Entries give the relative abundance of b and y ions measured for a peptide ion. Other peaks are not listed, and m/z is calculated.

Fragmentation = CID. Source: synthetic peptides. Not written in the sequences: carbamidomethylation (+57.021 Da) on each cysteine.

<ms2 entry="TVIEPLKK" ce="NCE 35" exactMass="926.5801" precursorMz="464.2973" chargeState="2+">
<mz_array>201.1234 243.1759 314.2074 364.2393 413.7735 443.2500 485.3446 614.3872 727.4713 781.4818</mz_array>
<intensity_array>22.00 4.00 3.00 18.01 5.00 4.00 17.00 16.00 100.00 2.00</intensity_array>
<assignment>"b2" "y4++" "b3" "y6++" "y7++" "b4" "y4" "y5" "y6" "b7"</assignment>
</ms2>

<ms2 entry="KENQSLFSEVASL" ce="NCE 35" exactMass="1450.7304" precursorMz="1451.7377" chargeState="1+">
<mz_array>500.2463 518.2820 587.2784 605.3141 700.3624 752.3825 847.4308 865.4666 934.4629 952.4986 1063.5055 1080.5571 1162.5739 1194.6001 1233.6110 1320.6431 1323.6427</mz_array>
<intensity_array>2.00 1.00 4.00 1.00 12.00 2.00 26.00 2.00 13.00 2.00 40.99 1.00 100.00 2.00 98.00 62.01 2.00</intensity_array>
<assignment>"b4" "y5" "b5" "y6" "b6" "y7" "b7" "y8" "b8" "y9" "b9" "y10" "b10" "y11" "b11" "b12" "y12"</assignment>
</ms2>

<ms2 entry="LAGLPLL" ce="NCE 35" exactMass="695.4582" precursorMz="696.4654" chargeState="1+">
<mz_array>242.1499 245.1860 342.2387 355.2340 452.2867 455.3228 512.3442 565.3708 583.3813</mz_array>
<intensity_array>2.00 3.00 100.00 4.00 5.00 2.00 4.00 26.00 1.00</intensity_array>
<assignment>"b3" "y2" "y3" "b4" "b5" "y4" "y5" "b6" "y6"</assignment>
</ms2>

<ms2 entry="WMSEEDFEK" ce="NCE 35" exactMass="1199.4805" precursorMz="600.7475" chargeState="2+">
<mz_array>276.1554 318.1271 405.1591 423.2238 534.2017 538.2507 663.2443 667.2933 778.2712 796.3359 883.3680 1014.4084 1054.3822</mz_array>
<intensity_array>3.00 16.00 3.00 16.00 2.00 6.00 2.00 6.00 4.00 7.00 100.00 6.00 2.00</intensity_array>
<assignment>"y2" "b2" "b3" "y3" "b4" "y4" "b5" "y5" "b6" "y6" "y7" "y8" "b8"</assignment>
</ms2>

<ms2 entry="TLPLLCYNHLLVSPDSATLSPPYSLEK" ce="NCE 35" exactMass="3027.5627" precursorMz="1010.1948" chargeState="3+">
<mz_array>476.2715 567.8057 613.3235 669.8655 719.3998 736.3876 752.8801 762.9158 796.3961 833.4404 845.9304 868.9556 902.4724 920.4724 947.9902 975.4968 998.5140 1027.5438 1033.5564 1055.0560 1084.5653 1098.5721 1134.6041 1205.6412 1225.6398 1277.1565 1292.6732 1320.6725 1338.7239 1377.2146 1407.7002 1437.7922 1441.7358 1504.7529 1524.8243 1591.7850</mz_array>
<intensity_array>2.00 1.00 2.00 4.00 3.00 2.00 15.00 5.00 30.00 100.00 3.00 1.00 2.00 56.98 12.00 2.00 13.00 1.00 15.00 24.00 1.00 85.99 15.00 3.00 3.00 2.00 2.00 3.00 5.00 7.00 4.00 25.00 5.00 5.00 9.00 5.00</intensity_array>
<assignment>"y4" "y10++" "b10++" "b11++" "b12++" "y6" "y14++" "b13++" "y15++" "y7" "y16++" "b15++" "y17++" "y8" "b17++" "b8" "b18++" "y19++" "y9" "b19++" "y20++" "b20++" "y10" "y11" "b10" "b23++" "y12" "b24++" "b11" "b25++" "y13" "b12" "b26++" "y14" "b13" "y15"</assignment>
</ms2>

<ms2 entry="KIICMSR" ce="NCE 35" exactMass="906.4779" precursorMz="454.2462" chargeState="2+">
<mz_array>175.1190 242.1863 262.1510 333.6567 355.2704 390.1988 393.1915 515.3010 553.2221 646.3415 666.3062 733.3735 779.3903</mz_array>
<intensity_array>1.00 6.00 2.00 2.00 5.00 2.00 5.00 1.00 28.00 2.00 100.00 1.00 64.01</intensity_array>
<assignment>"y1" "b2" "y2" "y5++" "b3" "y6++" "y3" "b4" "y4" "b5" "y5" "b6" "y6"</assignment>
</ms2>

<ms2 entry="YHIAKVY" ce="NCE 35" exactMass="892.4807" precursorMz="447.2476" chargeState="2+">
<mz_array>182.0812 281.1496 301.1295 356.7107 365.7159 409.2445 414.2136 480.2816 485.2507 593.3657 613.3456 712.4141 730.4246</mz_array>
<intensity_array>23.00 12.00 100.00 22.00 52.98 5.00 29.00 25.00 7.00 77.00 14.00 30.00 3.00</intensity_array>
<assignment>"y1" "y2" "b2" "b6++" "y6++" "y3" "b3" "y4" "b4" "y5" "b5" "b6" "y6"</assignment>
</ms2>

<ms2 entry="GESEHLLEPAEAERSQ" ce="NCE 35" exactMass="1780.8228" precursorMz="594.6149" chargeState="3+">
<mz_array>234.1084 295.6483 360.1696 390.2096 395.6881 444.2145 448.2114 496.7378 508.7358 519.2521 532.2563 540.2049 565.2778 590.2892 632.2962 653.2889 690.3493 696.8175 719.3318 754.8706 766.3730 774.8681 790.3690 798.3867 818.3841 887.4218 895.4156 1063.5055</mz_array>
<intensity_array>2.00 2.00 3.00 10.00 1.00 100.00 9.00 9.00 7.00 24.00 39.99 5.00 3.00 6.00 29.00 4.00 2.00 12.00 23.00 2.00 11.00 10.00 6.00 5.00 40.99 8.00 46.00 6.00</intensity_array>
<assignment>"y2" "y5++" "y6++" "y3" "y7++" "y8++" "b8++" "b9++" "y9++" "y4" "b10++" "b5" "y10++" "y5" "b12++" "b6" "y12++" "b13++" "y6" "y13++" "b7" "b14++" "y7" "y14++" "b15++" "y8" "b8" "b10"</assignment>
</ms2>

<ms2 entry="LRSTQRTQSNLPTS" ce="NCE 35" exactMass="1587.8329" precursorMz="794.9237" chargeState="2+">
<mz_array>270.1924 304.1503 357.2245 417.2344 422.2434 458.2722 486.2727 529.7887 586.3307 618.3093 643.3522 660.3311 691.8786 738.3817 742.4318 746.3679 843.4796 847.4156 971.5381 1003.5167 1131.5753 1172.6130 1232.6229 1285.6971 1319.6550</mz_array>
<intensity_array>11.90 47.61 4.76 9.52 7.14 7.14 11.90 9.52 100.00 2.38 54.79 4.76 23.80 19.04 92.87 23.80 2.38 4.76 7.14 14.28 7.14 7.14 16.66 2.38 64.31</intensity_array>
<assignment>"b2" "y3" "b3" "y4" "b7++" "b4" "b8++" "b9++" "b5" "y6" "b11++" "y12++" "b12++" "y13++" "b6" "y7" "b7" "y8" "b8" "y9" "y10" "b10" "y11" "b11" "y12"</assignment>
</ms2>

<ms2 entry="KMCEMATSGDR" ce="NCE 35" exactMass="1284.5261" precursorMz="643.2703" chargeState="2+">
<mz_array>260.1427 290.1459 347.1674 420.1734 434.1994 513.7026 535.2471 549.2159 579.2228 606.2842 680.2565 737.3246 751.2936 852.3412 866.3672 939.3733 996.3947 1026.3979 1111.4216 1157.4384</mz_array>
<intensity_array>5.00 5.00 4.00 3.00 14.00 13.00 25.00 9.00 10.00 38.99 8.00 46.00 9.00 6.00 39.99 4.00 2.00 100.00 25.00 83.98</intensity_array>
<assignment>"b2" "y2" "y3" "b3" "y4" "y9++" "y5" "b4" "y10++" "y6" "b5" "y7" "b6" "b7" "y8" "b8" "b9" "y9" "b10" "y10"</assignment>
</ms2>